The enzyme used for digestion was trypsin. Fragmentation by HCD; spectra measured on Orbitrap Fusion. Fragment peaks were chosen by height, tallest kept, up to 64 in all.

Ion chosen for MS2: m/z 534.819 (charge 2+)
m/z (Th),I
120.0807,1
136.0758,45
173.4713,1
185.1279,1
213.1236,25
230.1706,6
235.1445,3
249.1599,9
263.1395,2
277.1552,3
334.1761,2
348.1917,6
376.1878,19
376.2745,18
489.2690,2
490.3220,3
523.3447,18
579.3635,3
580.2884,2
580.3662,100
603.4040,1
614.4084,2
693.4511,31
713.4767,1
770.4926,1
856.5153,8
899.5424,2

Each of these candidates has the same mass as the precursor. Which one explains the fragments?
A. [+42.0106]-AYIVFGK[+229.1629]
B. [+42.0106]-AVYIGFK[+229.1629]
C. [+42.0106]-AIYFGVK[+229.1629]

Select B ([+42.0106]-AVYIGFK[+229.1629]). Tally of matched b and y ions: 3 for A, 8 for B and 1 for C.

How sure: 99%
Labelled peaks: {"120.0807": "imm(F)", "136.0758": "imm(Y)", "185.1279": "a2", "213.1236": "b2", "230.1706": "intact tag", "235.1445": "int VY-CO", "249.1599": "int YI-CO", "263.1395": "int VY", "277.1552": "int YI", "334.1761": "int YIG", "348.1917": "a3", "376.1878": "b3", "376.2745": "y1", "489.2690": "b4", "523.3447": "y2", "580.3662": "y3", "693.4511": "y4", "856.5153": "y5"}